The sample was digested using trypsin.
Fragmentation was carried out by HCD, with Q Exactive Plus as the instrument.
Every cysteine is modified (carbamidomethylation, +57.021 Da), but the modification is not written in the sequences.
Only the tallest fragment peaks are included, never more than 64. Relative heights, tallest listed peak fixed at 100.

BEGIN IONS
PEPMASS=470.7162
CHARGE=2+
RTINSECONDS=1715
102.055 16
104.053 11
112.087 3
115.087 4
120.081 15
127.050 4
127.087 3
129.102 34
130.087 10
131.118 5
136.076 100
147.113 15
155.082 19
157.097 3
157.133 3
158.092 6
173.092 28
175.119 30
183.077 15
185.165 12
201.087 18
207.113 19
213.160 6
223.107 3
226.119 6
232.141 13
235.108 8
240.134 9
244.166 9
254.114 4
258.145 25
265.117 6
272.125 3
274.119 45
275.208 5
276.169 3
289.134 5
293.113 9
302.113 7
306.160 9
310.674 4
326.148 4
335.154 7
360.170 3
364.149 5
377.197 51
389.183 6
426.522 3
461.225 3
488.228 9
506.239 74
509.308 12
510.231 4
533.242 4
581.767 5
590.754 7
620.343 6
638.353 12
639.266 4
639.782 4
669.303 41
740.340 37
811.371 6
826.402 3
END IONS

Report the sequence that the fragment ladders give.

A neutral mass of 939.418 Da follows from the precursor at m/z 470.7162 with charge 2+.

y ladder (C-terminus first), start = water + proton (19.018):
y1 175.119: +156.101 = R
y2 306.160: +131.041 = M
y3 377.197: +71.037 = A
y4 506.239: +129.042 = E
y5 669.303: +163.064 = Y
y6 740.340: +71.037 = A
y7 811.371: +71.031 = A
Difference between MH+ and the last y ion: 129.05 = E

b series (read from the N-terminus; start 1.007, a proton):
b2 201.087: +200.080 = a gap that fits A + E (order open)
b3 272.125: +71.038 = A

The matched sequence, EAAYEAMR, has a theoretical mass of 939.412 Da.

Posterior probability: 0.90
Peaks accounted for:
ion	m/z
a1	102.055
immonium M	104.053
immonium R-NH3	112.087
immonium Y	136.076
y1-NH3	158.092
a2	173.092
y1	175.119
b2-H2O	183.077
b2	201.087
AY-CO internal	207.113
AY internal	235.108
b3-H2O	254.114
YE-CO internal	265.117
b3	272.125
y2-NH3	289.134
YE internal	293.113
y2	306.160
y5-H2O²⁺	326.148
y5²⁺	335.154
y3-NH3	360.170
AYE internal	364.149
y3	377.197
y4-H2O	488.228
y4	506.239
y5	669.303
y6	740.340
y7	811.371